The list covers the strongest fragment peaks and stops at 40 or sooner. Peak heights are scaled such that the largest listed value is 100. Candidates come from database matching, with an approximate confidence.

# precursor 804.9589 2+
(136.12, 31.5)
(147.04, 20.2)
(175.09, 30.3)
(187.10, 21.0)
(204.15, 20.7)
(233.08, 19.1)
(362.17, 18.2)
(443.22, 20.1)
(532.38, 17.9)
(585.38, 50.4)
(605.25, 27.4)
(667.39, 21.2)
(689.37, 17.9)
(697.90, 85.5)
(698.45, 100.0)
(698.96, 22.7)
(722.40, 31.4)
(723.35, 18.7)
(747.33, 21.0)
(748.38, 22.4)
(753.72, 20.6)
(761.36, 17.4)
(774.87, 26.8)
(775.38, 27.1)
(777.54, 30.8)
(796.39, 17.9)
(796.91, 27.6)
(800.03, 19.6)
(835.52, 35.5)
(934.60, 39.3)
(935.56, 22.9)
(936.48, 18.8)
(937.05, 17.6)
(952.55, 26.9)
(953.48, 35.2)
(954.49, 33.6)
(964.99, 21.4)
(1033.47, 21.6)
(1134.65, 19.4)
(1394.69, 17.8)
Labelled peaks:
147.04	y1 +K
204.15	y2 +G
585.38	y7
722.40	y8 +H
835.52	y9 +L
934.60	y10 +V
1134.65	y12 +TV
1394.69	y14 +PY
697.90	y14++
748.38	y15++ +T
187.10	a2 or y2-NH3
136.12	imm Y
723.35	y8 iso1
935.56	y10 iso1
What it could be:
1) LTPYTVVLHGPAGVGK (99%)
Modified residues: none; Elemental formula: C75H121N19O20; Monoisotopic mass: 1607.9035 Da; Mass error: -0.2 ppm; Intensity explained: 39%; Protein match: NACHT, LRR and PYD domains-containing protein 7 (NLRP7, Q8WX94); Residues: 169-184; Organism: Homo sapiens; Neutral mass: 1607.903 Da

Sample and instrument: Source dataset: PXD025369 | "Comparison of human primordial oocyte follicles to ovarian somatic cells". Origin (species): Homo sapiens. The sample: clinical group: ovarian surgery patients. Digestion of the proteins employed trypsin. The measurements used Orbitrap Eclipse as the mass spectrometer and HCD for fragmentation. The fragment scans are low resolution (about ±0.5 m/z).